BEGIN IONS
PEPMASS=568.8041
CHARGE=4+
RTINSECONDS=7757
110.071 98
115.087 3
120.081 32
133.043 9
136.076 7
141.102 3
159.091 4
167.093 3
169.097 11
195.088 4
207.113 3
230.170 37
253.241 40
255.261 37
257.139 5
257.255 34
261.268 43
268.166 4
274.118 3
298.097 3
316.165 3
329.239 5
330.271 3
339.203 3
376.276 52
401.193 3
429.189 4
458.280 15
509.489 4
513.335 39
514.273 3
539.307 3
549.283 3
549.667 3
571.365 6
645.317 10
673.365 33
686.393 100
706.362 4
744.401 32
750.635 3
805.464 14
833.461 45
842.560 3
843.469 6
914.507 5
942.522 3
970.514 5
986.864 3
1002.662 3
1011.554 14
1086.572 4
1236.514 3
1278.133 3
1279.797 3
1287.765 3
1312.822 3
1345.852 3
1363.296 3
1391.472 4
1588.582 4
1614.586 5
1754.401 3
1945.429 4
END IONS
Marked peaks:
ion	m/z
y1 +K[+229.1629]	376.276
y2 +H	513.335
y3 +C[+57.0215]	673.365
y4 +A	744.401
y5 +V	843.469
y6 +A	914.507
y7 +P	1011.554
b1 +[+229.1629]-V	329.239
b2 +E	458.280
b3 +L	571.365
b4 +D	686.393
b5 +F	833.461
b6 +H	970.514
b7²⁺ +G	514.273
b11-H2O²⁺	706.362
a5	805.464
a6	942.522
int PA-CO	141.102
int HG-CO	167.093
int PA	169.097
int HG	195.088
int PAV	268.166
int C[+57.0215]H	298.097
int FPA	316.165
int PAVA	339.203
int FHGS	429.189
immonium H	110.071
immonium F	120.081
immonium C(cam)	133.043
whole tag	230.170
Call: [+229.1629]-VELDFHGSFPAVAC[+57.0215]HK[+229.1629] - 0.99
Modifications: a TMT 6/10/11-plex tag on the N-terminus, carbamidomethylation on C14 and a TMT 6/10/11-plex tag on K16
Formula: C98[13C]8H160N24[15N]2O27S
Monoisotopic mass: 2271.1876 Da
Precursor error: -0.1 ppm
Intensity explained: 69%
Bond coverage: 14 of 15
Protein match: Thioredoxin domain-containing protein (MGAL_10B068796, A0A8B6HM16)
Protein positions: 326-341
Organism: Mytilus galloprovincialis
Neutral mass: 2271.187 Da
Order taken from the database: S8-F9

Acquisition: In terms of species, the sample is from Mytilus galloprovincialis. Conditions of this sample: run type: fraction series; material: gills; mixed conditions: control, solvent control (acetone) and TDCPP 10 µg/L at 7 and 28 days; extract: high pH reversed-phase peptide fraction; fraction: fraction 7. The proteins underwent trypsin digestion. Spectrometer: LTQ Orbitrap Elite.